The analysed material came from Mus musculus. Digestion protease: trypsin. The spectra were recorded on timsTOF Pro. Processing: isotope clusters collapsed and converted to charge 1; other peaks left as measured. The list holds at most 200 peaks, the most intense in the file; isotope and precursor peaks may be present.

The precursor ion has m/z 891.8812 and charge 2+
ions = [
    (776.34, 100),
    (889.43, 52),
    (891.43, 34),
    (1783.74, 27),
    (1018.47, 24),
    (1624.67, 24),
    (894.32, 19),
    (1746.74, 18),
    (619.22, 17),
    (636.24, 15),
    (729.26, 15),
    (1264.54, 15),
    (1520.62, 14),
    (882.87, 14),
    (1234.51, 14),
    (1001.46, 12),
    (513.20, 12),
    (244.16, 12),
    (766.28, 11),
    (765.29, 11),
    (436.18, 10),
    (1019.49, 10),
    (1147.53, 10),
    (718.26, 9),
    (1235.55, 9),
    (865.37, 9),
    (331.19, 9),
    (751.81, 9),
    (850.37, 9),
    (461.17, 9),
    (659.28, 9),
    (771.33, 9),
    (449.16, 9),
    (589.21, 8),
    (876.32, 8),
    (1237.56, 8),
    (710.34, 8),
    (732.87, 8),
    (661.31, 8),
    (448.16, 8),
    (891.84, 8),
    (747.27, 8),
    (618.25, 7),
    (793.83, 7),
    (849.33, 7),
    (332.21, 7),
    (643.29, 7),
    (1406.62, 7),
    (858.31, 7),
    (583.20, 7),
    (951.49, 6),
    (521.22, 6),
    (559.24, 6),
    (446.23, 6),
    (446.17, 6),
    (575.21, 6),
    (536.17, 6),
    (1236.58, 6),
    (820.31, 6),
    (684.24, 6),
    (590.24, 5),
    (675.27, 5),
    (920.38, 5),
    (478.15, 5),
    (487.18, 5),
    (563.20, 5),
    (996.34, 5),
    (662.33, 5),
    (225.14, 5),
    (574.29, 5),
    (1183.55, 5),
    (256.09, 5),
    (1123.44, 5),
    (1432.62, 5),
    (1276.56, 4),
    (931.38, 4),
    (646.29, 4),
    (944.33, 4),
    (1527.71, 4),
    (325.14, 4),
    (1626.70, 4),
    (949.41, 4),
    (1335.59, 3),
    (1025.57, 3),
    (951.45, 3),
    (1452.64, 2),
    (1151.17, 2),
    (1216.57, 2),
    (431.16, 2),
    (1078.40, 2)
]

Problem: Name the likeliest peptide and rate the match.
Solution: SASSDTSEELN[Deamidated]SQDSPK [secure, 99%]

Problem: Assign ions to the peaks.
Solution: y2 at 244.16, y3 at 331.19, y4 at 446.23, b5 at 448.16, y5 at 574.29, b7 at 636.24, y6-H2O at 643.29, y12-H2O 2+ at 659.28, y6 at 661.31, b8-H2O at 747.27, b8 at 765.29, y7 at 776.34, b9-H2O at 876.32, precursor-H2O 2+ at 882.87, y8 at 889.43, b9 at 894.32, y9-NH3 at 1001.46, y9 at 1018.47, y10 at 1147.53, y12 at 1335.59, y13-H2O at 1432.62, y14-NH3 at 1520.62, y15 at 1624.67

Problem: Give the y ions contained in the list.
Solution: y2, y3, y4, y5, y6, y7, y8, y9, y10, y12 and y15.